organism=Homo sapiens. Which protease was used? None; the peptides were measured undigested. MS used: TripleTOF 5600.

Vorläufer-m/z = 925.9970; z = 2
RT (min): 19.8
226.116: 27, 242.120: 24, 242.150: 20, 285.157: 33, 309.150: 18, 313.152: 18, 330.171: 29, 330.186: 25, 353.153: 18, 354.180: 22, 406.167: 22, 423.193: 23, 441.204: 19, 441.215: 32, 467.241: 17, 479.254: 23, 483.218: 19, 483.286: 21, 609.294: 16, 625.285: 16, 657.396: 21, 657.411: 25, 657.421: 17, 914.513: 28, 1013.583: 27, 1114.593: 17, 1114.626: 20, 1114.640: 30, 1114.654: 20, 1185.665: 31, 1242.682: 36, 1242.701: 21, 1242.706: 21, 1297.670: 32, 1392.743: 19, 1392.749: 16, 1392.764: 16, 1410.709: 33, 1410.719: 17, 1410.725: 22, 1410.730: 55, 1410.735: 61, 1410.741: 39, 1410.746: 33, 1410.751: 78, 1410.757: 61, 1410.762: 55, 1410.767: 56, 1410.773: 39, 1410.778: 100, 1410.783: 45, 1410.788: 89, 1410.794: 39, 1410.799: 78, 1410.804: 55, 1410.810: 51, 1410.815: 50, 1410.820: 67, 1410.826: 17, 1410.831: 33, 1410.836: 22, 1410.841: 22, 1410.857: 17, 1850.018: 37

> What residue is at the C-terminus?
Leucine or isoleucine [L/I].

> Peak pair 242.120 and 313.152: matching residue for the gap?
It works out to 71.032, which fits alanine (A) (residue mass 71.037).

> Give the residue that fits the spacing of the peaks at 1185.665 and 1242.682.
Gap 57.017: glycine (G), residue mass 57.021.

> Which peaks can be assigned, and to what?
y(5) = 657.411; y(7) +QE = 914.513; y(8) +V = 1013.583; y(9) +T = 1114.626; y(10) +A = 1185.665; y(11) +G = 1242.682; y(13) +PA = 1410.767; b(3) +SPG = 242.120; b(4) +A = 313.152; b(5) +Q = 441.204; b(7) +PA = 609.294; y(2)-H2O = 242.150; y(13)-H2O = 1392.764; b(5)-H2O = 423.193; a(4) = 285.157

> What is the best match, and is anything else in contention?
SPGAQPAGATVQEQLRQL
Conf.: very high, 99%

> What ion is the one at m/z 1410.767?
The peak at m/z 1410.767 is assigned to y(13), which represents the last 13 residues (PAGATVQEQLRQL), charge 1+.

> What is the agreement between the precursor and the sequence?
Calculated m/z: 925.9896; error: +8.0 ppm.

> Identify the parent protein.
5'-3' exonuclease PLD4 (PLD4, Q96BZ4), residues 463 to 480.